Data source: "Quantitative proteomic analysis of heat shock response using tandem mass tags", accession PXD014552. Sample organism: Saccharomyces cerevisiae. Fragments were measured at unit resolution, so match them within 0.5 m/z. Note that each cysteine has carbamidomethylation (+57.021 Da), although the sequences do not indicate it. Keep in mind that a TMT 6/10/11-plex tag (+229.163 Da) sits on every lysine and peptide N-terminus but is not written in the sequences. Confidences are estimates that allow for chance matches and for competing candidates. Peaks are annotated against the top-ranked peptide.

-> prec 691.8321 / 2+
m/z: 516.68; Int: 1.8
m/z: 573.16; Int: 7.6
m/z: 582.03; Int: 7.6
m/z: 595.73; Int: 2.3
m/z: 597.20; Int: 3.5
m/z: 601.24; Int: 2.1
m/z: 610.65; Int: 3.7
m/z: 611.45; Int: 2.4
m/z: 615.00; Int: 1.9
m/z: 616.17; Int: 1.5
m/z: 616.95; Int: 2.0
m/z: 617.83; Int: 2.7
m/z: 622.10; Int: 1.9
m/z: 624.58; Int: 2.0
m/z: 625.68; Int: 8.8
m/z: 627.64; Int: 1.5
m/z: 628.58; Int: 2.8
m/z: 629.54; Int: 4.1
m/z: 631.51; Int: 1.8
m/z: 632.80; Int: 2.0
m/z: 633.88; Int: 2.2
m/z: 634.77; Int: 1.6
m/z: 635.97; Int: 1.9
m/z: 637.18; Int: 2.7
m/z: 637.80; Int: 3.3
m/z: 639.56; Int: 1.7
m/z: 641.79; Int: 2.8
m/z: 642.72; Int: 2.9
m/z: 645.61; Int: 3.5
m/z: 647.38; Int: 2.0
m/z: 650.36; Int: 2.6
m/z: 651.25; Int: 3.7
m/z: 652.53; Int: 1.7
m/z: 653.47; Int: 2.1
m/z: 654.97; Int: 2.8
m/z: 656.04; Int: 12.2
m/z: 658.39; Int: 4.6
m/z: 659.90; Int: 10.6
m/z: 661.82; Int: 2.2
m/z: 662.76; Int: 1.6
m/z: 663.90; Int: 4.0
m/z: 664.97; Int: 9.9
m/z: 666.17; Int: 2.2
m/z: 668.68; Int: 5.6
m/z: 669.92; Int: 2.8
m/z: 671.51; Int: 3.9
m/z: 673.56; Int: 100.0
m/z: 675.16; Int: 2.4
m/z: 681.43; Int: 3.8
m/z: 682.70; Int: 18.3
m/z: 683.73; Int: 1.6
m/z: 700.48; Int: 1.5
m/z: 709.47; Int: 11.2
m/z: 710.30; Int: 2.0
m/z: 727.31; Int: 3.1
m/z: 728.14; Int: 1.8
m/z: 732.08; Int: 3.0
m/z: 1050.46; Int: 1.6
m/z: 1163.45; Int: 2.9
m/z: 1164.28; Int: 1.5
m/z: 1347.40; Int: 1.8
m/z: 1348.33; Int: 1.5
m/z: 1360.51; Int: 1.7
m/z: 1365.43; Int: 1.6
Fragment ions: none
Best candidate: unidentified
Neutral mass: 1381.650 Da